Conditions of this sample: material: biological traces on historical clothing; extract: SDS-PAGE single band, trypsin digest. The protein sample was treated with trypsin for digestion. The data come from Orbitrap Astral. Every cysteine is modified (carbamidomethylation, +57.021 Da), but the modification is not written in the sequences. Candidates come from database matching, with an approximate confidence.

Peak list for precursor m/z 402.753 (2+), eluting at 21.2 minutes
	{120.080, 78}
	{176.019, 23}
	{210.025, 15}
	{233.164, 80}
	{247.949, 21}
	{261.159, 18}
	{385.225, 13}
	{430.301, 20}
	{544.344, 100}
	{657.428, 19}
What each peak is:
m/z 120.08: imm. F
m/z 233.16: a2
m/z 261.16: b2
m/z 430.30: y4
m/z 544.34: y5
m/z 657.43: y6
Sequences that fit:
* FINALVK (35%)
* FLNLVAK (25%)
* FLGLINK (15%)
More than one peptide fits the precursor and some of the fragments.